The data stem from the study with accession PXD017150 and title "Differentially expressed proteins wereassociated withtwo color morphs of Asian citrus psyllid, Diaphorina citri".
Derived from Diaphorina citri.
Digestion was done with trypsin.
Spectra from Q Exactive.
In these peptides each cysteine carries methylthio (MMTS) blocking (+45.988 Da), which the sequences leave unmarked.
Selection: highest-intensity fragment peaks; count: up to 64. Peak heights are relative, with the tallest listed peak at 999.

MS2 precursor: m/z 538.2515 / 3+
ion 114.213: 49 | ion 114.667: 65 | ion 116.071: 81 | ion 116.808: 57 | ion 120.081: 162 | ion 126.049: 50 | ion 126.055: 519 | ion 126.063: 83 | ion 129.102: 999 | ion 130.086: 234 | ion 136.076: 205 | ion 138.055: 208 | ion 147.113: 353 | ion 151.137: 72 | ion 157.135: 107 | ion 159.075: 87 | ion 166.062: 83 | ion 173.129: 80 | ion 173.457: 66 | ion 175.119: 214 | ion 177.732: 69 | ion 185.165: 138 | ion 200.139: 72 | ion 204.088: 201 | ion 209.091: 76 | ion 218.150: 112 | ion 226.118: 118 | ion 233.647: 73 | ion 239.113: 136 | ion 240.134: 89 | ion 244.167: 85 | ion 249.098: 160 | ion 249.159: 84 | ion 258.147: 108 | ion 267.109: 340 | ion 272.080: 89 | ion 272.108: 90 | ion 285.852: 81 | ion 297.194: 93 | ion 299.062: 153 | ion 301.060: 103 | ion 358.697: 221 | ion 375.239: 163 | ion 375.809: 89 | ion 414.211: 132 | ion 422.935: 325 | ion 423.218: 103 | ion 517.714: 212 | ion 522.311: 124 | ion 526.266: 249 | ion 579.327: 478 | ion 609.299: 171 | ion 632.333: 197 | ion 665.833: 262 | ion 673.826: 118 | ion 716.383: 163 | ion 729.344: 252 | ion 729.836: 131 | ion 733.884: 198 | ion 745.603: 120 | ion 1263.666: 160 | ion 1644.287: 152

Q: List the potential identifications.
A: HEEKEDEHGFISR 0.99

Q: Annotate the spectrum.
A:
y5+	579.327
b2+	267.109
y12-H2O++	729.344
y6++	358.697
y1+	175.119
b8++	517.714
y10++	609.299
y3+	375.239
y6+	716.383
Imm-F	120.081
b2-H2O+	249.098
a2+	239.113
y7-H2O++	414.211
y12-NH3++	729.836
y11++	673.826
y7++	423.218